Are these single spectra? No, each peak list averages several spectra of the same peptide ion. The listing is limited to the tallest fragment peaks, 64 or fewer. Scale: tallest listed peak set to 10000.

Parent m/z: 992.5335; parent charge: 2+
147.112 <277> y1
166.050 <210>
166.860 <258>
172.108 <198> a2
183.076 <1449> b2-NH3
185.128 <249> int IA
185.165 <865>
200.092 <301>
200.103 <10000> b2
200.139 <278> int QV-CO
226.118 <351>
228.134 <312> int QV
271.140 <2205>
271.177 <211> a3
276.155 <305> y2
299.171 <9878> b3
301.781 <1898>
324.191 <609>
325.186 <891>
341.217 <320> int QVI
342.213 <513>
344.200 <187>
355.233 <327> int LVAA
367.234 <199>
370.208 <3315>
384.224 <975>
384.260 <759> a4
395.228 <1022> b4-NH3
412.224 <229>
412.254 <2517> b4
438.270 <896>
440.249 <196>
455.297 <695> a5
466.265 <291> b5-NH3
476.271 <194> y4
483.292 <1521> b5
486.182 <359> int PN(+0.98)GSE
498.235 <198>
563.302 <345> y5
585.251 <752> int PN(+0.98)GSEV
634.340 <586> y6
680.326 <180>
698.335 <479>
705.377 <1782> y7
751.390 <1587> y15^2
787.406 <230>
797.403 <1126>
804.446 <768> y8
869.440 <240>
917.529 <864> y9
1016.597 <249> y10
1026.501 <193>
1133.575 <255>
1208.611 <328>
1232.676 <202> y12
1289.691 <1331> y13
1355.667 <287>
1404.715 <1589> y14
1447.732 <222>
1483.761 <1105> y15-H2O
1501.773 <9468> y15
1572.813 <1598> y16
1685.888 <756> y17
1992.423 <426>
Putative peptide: AQVIAPN(+0.98)GSEVLVAASTVEK (prob. 0.99)
PTMs: deamidation on N7
Formula: C86H146N22O31
Theoretical neutral mass: 1983.0524 Da
Taxon: Escherichia coli
Order not shown by the fragments: A1-Q2, S9-E10, T17-V18

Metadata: Species: Escherichia coli. Precursors were fragmented using HCD.